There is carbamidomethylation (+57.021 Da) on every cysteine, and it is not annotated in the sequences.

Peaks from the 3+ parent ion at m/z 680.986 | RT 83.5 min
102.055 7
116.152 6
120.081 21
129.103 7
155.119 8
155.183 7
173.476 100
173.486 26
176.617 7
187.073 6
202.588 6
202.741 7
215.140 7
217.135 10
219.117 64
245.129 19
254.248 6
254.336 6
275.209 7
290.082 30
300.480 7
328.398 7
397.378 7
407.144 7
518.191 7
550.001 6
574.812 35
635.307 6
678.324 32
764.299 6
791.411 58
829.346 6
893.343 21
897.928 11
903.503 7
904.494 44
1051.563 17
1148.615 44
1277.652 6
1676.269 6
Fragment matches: 102.055 = immonium E; 120.081 = immonium F; 129.103 = y1-H2O; 217.135 = int(PF-CO); 219.117 = a2; 245.129 = int(PF); 275.209 = y2; 290.082 = int(CE); 407.144 = b3; 518.191 = int(CELD); 574.812 = y9 2+; 678.324 = y5; 764.299 = b6; 791.411 = y6; 829.346 = b7-CH4SO; 893.343 = b7; 897.928 = y14 2+; 904.494 = y7; 1051.563 = y8; 1148.615 = y9; 1277.652 = y10
Candidate sequences:
* M[Oxidation]VCELDEPFILCNEKK 99%
Chemical formula: C87H141N21O29S3
Monoisotopic mass: 2039.9366 Da
Share of listed intensity explained: 66%
Backbone bonds with an ion: 9 of 15
From protein: Chaperonin GroEL (groEL, Q72AL6)
Neutral mass: 2039.936 Da

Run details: Material from Nitratidesulfovibrio vulgaris str. Hildenborough was analysed. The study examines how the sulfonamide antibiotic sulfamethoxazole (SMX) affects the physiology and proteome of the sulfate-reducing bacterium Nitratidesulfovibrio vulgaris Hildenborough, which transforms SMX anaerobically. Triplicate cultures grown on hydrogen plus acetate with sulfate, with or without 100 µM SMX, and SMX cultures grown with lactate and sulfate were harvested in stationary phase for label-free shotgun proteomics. Recorded for this sample: strain: Hildenborough DSM 644; material: whole cell pellet; treatment: no sulfamethoxazole; dose: 0 µM; medium: hydrogen, acetate, sulfate; time: day 31, late stationary phase; extract: tryptic digest of crude extract. enzyme=trypsin. How were the spectra acquired? On Orbitrap Fusion, using HCD.